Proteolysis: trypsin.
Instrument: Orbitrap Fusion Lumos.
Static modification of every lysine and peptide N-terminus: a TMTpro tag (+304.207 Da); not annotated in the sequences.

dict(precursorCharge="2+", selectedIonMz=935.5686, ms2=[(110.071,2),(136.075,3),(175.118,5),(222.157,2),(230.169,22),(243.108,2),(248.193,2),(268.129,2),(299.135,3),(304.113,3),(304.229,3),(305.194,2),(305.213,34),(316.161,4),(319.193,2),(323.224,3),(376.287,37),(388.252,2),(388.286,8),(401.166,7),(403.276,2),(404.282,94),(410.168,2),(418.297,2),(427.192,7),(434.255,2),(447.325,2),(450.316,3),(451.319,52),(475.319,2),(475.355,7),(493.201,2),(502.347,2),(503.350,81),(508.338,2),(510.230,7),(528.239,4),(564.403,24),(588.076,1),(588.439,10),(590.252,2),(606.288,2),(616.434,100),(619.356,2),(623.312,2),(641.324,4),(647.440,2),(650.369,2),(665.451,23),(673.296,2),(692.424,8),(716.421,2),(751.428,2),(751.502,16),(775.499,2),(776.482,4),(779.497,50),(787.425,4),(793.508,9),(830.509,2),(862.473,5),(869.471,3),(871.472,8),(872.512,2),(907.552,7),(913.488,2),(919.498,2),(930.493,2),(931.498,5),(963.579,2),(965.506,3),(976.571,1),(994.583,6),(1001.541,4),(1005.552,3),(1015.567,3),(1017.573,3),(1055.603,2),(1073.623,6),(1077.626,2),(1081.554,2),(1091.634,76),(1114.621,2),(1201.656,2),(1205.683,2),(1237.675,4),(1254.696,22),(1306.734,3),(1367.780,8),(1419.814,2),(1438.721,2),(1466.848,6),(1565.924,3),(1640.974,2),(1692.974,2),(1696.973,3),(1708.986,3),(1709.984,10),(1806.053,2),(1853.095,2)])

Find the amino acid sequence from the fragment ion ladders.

Precursor record: m/z 935.5686 | charge 2+ | neutral mass 1869.123 Da.

y series, read from the C-terminus, starting from water plus a proton (19.018):
y1 451.319: +432.301 = K(+304.21)
y2 564.403: +113.084 = L/I
y3 665.451: +101.048 = T
y4 793.508: +128.057 = Q
y5 907.552: +114.044 = N
y6 994.583: +87.031 = S
y7 1091.634: +97.051 = P
y8 1254.696: +163.062 = Y
y9 1367.780: +113.084 = L/I
y10 1466.848: +99.068 = V
From the final y ion to the whole peptide (MH+): 403.28 = V with the terminal +304.21

b series read N-terminus first; origin at a proton (1.007):
b1 404.282: +403.275 = V with the terminal +304.21
b2 503.350: +99.068 = V
b3 616.434: +113.084 = L/I
b4 779.497: +163.063 = Y
b6 963.579: +184.082 = a gap consistent with P + S
b7 1077.626: +114.047 = N
b8 1205.683: +128.057 = Q
b9 1306.734: +101.051 = T
b10 1419.814: +113.080 = L/I
From: last b ion; to: whole peptide (MH+ - H2O); difference: 432.31 = K(+304.21)

The match is VVLYPSNQTLK (calculated mass 1869.122 Da). The steps do not tell L from I, so the letters chosen there are not shown by the ladders.

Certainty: 0.99
Fragment assignments:
ion	m/z
Y immonium	136.075
internal-NQ	243.108
internal-PSN	299.135
tag ion	305.213
a1	376.287
b1	404.282
internal-PSNQ	427.192
y1	451.319
a2	475.355
b2	503.350
internal-PSNQT	528.239
y2	564.403
a3	588.439
b3	616.434
internal-PSNQTL	641.324
y3-H2O	647.440
y3	665.451
a4	751.502
y4-H2O	775.499
y4-NH3	776.482
b4	779.497
y4	793.508
y5	907.552
b6	963.579
y6-H2O	976.571
y6	994.583
y7-H2O	1073.623
b7	1077.626
y7	1091.634
b8	1205.683
y8-NH3	1237.675
y8	1254.696
b9	1306.734
y9	1367.780
b10	1419.814
y10	1466.848